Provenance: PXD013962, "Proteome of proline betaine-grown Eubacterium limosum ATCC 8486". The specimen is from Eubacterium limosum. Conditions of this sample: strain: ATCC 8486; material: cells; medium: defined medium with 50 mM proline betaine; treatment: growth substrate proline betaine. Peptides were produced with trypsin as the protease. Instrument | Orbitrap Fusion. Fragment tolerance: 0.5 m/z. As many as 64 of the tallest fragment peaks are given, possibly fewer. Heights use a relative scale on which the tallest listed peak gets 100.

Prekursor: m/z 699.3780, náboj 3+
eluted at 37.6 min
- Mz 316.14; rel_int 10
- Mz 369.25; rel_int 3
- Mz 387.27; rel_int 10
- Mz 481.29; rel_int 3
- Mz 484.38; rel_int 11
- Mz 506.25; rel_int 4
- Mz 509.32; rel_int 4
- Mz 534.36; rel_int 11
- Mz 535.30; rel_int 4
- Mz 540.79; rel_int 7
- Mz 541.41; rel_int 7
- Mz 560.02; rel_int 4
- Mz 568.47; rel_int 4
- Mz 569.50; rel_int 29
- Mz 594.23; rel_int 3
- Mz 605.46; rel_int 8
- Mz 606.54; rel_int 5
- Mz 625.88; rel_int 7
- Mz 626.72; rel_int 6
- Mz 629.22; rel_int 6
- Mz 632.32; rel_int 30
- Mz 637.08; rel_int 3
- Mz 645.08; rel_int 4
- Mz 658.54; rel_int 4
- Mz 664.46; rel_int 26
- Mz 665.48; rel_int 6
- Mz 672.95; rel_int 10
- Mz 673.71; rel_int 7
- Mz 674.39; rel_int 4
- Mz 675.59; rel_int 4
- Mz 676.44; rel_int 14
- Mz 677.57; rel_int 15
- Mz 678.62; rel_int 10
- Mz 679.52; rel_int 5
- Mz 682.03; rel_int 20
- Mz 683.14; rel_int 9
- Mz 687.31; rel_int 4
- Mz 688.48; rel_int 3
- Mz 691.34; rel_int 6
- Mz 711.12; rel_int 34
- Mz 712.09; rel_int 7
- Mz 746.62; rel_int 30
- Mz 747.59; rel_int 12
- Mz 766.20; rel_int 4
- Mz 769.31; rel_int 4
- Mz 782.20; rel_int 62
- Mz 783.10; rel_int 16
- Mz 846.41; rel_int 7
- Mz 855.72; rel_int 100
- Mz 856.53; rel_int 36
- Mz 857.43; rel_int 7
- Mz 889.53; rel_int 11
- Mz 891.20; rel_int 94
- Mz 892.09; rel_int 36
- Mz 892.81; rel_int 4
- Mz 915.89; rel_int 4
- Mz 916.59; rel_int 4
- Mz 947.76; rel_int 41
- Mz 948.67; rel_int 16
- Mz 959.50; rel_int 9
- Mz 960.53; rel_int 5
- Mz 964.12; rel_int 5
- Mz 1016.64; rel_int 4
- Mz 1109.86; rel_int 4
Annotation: 316.14 b3, 369.25 b4-H2O, 387.27 b4, 484.38 y8++, 534.36 b5, 535.30 b5 13C, 569.50 y10++, 605.46 b6, 625.88 y11++, 632.32 y18+++, 676.44 b7, 711.12 y13++, 746.62 y14++, 782.20 y15++, 846.41 b9, 855.72 y16++, 891.20 y17++, 947.76 y18++, 959.50 b10, 960.53 b10 13C, 1016.64 b11
Potential peptides:
* SDIAFAAGLLGLPLNHPDFK 0.99
Modifications: none
Calculated monoisotopic mass: 2095.1102 Da
Intensity explained: 59%
Bond coverage: 10 of 19
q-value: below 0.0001
Residues whose order the peaks leave open: S1-D2, G8-L9, P13-K20